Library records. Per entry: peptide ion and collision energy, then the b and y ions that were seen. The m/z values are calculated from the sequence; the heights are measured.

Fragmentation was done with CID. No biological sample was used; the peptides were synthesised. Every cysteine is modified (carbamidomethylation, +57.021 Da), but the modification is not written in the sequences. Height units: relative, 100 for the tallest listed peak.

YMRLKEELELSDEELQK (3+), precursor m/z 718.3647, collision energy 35
259.153 2 y4++
275.171 5 y2
282.652 1 b4++
295.111 3 b2
323.674 2 y5++
346.699 2 b5++
388.255 8 y3
411.221 2 b6++
424.703 2 y7++
451.212 6 b3
475.742 10 b7++
517.298 13 y4
532.284 25 b8++
564.296 5 b4
596.805 39 b9++
602.309 3 y10++
646.341 16 y5
653.347 41 b10++
666.830 5 y11++
692.391 34 b5
696.863 68 b11++
731.351 6 y12++
754.377 28 b12++
761.368 27 y6
795.399 5 y13++
818.898 16 b13++
821.434 10 b6
848.400 100 y7
851.941 3 y14++
883.419 29 b14++
929.991 6 y15++
939.961 15 b15++
950.476 13 b7
961.484 67 y8
995.512 13 y16++
1003.991 36 b16++
1063.560 7 b8
1090.526 22 y9
1192.603 7 b9
1203.610 7 y10
1305.687 4 b10
1332.653 1 y11

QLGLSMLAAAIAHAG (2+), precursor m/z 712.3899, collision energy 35
242.150 6 b2
284.135 11 y3
299.171 5 b3
341.188 2 y8++
355.172 22 y4
397.730 1 y9++
412.255 14 b4
468.257 53 y5
499.287 8 b5
539.294 42 y6
563.308 3 y12++
591.819 3 y13++
610.331 59 y7
630.328 32 b6
639.355 39 b13++
648.361 12 y14++
674.874 100 b14++
681.368 78 y8
743.412 9 b7
794.452 47 y9
814.449 11 b8
885.486 10 b9
925.492 28 y10
956.523 21 b10
1012.524 66 y11
1069.607 12 b11
1125.609 6 y12
1140.645 9 b12
1182.630 34 y13

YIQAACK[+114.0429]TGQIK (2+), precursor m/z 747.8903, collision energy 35
260.197 10 y2
277.155 10 b2
388.255 5 y3
405.213 37 b3
445.277 37 y4
474.750 6 y7++
475.232 1 b7++
476.250 19 b4
510.269 9 y8++
525.755 1 b8++
546.325 48 y5
547.287 29 b5
609.817 57 y10++
618.296 5 b10++
666.359 20 y11++
674.838 7 b11++
707.318 13 b6
788.462 37 y6
948.493 100 y7
949.456 38 b7
1019.530 68 y8
1050.504 18 b8
1090.567 93 y9
1107.525 8 b9
1218.626 24 y10
1235.584 20 b10
1331.710 2 y11
1348.668 27 b11

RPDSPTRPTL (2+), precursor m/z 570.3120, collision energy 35
233.150 1 y2
254.161 23 b2
330.202 6 y3
369.188 63 b3
405.714 22 b7++
456.220 5 b4
486.303 1 y4
492.261 4 y9++
504.765 16 b9++
553.273 3 b5
654.321 3 b6
684.404 8 y6
771.436 100 y7
810.422 2 b7
886.463 21 y8
983.516 12 y9

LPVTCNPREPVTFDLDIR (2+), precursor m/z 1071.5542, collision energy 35
516.314 33 y4
631.341 3 y5
632.329 4 b11++
685.334 4 b6
729.391 5 y12++
778.409 5 y6
786.412 5 y13++
813.901 3 b14++
866.428 1 y14++
870.443 1 b15++
879.457 5 y7
916.952 7 y15++
927.956 4 b16++
938.488 12 b8
966.486 9 y16++
984.498 3 b17++
1015.012 7 y17++
1075.578 3 y9
1204.621 7 y10
1263.651 5 b11
1364.699 3 b12
1457.775 4 y12
1511.767 5 b13
1626.794 65 b14
1739.879 3 b15
1854.906 100 b16
1967.990 5 b17

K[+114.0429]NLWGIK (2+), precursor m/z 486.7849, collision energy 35
147.113 22 y1
260.197 14 y2
317.218 95 y3
357.188 25 b2
365.716 1 y6++
413.732 8 b6++
470.272 53 b3
503.298 94 y4
616.382 100 y5
656.351 44 b4
713.373 21 b5
730.425 43 y6
826.457 74 b6

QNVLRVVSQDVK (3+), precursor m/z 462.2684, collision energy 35
243.109 22 b2
246.181 89 y2
338.187 6 y6++
405.253 11 b7++
455.261 17 b4
489.267 11 y4
522.314 50 y9++
570.312 83 b10++
571.848 28 y10++
576.299 100 y5
628.870 11 y11++
675.367 22 y6

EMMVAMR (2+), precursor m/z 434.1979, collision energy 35
175.119 9 y1
261.090 4 b2
304.156 8 y5++
306.159 19 y2
377.197 100 y3
392.131 2 b3
476.265 15 y4
491.199 2 b4
607.305 9 y5

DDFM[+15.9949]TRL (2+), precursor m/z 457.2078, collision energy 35
132.102 4 y1
231.061 21 b2
288.203 16 y2
342.181 100 y5++
378.130 17 b3
389.251 52 y3
391.661 32 b6++
399.694 8 y6++
525.165 20 b4
536.286 51 y4
626.213 6 b5
683.354 48 y5
782.314 37 b6

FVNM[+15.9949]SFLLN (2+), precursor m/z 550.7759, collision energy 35
246.145 21 y2
247.144 4 b2
359.229 32 y3
361.187 2 b3
506.297 27 y4
508.222 10 b4
593.329 3 y5
595.254 9 b5
740.365 2 y6
742.323 52 b6
854.408 4 y7
855.407 35 b7
953.476 1 y8
968.491 100 b8